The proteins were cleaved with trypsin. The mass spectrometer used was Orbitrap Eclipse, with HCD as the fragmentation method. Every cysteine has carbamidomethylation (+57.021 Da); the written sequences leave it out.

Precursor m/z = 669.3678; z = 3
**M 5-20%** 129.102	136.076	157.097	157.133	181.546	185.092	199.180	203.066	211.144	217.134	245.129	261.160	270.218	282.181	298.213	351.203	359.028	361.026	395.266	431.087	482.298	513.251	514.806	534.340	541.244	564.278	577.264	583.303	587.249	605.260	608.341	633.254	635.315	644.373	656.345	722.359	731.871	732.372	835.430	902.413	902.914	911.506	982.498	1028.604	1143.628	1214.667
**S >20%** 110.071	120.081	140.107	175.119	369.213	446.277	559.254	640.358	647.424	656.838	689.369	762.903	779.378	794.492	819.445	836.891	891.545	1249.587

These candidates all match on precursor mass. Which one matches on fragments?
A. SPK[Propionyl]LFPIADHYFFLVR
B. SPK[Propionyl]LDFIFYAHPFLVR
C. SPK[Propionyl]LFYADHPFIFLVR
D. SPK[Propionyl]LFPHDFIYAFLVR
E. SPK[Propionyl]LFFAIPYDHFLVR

Answer C: SPK[Propionyl]LFYADHPFIFLVR.

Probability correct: 90%
What each peak is: y7 = 891.545 | b3 = 369.213 | y12^2+ = 762.903 | y13^2+ = 819.445 | y15^3+ = 640.358 | y1 = 175.119 | y7^2+ = 446.277 | imm(F) = 120.081 | y5 = 647.424 | y6 = 794.492 | imm(H) = 110.071 | y11^2+ = 689.369 | y14^2+ = 911.506 | b4 = 482.298 | y4 = 534.340 | y8 = 1028.604 | a2 = 157.097 | internal-K[Propionyl]L-CO = 270.218 | imm(Y) = 136.076 | b3-H2O = 351.203 | internal-K[Propionyl]L = 298.213 | internal-PF = 245.129 | internal-PK[Propionyl] = 282.181 | internal-K[Propionyl]LFY = 608.341 | y10 = 1214.667 | y9 = 1143.628 | internal-LF = 261.160 | y8^2+ = 514.806 | b2 = 185.092 | internal-PK[Propionyl]L = 395.266 | internal-PF-CO = 217.134